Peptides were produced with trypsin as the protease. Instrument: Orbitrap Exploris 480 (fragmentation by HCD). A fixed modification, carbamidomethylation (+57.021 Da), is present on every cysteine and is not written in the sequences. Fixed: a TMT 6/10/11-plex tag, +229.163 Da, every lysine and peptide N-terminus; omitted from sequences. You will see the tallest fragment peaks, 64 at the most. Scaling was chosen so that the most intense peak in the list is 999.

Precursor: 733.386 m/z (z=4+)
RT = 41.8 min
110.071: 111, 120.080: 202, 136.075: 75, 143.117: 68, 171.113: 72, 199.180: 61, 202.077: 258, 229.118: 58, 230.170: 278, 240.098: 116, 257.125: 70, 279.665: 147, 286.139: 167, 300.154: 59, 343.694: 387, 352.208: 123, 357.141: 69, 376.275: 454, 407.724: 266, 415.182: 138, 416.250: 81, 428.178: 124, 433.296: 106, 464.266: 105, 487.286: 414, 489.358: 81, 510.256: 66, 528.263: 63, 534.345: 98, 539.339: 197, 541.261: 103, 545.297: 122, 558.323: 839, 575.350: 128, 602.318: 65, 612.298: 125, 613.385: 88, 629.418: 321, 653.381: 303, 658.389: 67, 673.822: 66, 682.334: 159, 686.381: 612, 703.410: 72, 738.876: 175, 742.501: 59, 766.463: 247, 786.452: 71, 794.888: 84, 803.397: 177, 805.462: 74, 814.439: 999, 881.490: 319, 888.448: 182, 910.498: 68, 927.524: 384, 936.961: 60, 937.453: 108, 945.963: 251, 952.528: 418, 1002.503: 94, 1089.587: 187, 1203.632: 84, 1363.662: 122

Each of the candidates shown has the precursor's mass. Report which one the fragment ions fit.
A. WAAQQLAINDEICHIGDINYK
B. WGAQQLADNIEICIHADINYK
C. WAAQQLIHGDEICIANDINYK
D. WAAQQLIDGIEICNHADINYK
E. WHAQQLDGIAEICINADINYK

D, sequence WAAQQLIDGIEICNHADINYK. b and y ions matched: 12 for A, 9 for B, 13 for C, 23 for D and 7 for E.

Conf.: 0.99
Fragment ions: 376.275 (y1), 539.339 (y2), 653.381 (y3), 766.463 (y4), 881.490 (y5), 952.528 (y6), 1089.587 (y7), 545.297 (y7^2), 1203.632 (y8), 602.318 (y8^2), 1363.662 (y9), 682.334 (y9^2), 738.876 (y10^2), 803.397 (y11^2), 888.448 (y13^2), 945.963 (y14^2), 1002.503 (y15^2), 416.250 (b1), 487.286 (b2), 558.323 (b3), 686.381 (b4), 814.439 (b5), 927.524 (b6), 673.822 (y9-NH3^2), 794.888 (y11-NH3^2), 936.961 (y14-H2O^2), 937.453 (y14-NH3^2), 910.498 (b6-NH3), 658.389 (a4), 143.117 (int. GI-CO), 171.113 (int. GI), 229.118 (int. ID), 257.125 (int. QQ), 286.139 (int. IDG), 300.154 (int. GIE), 415.182 (int. DGIE), 110.071 (H immonium), 136.075 (Y immonium), 230.170 (whole tag)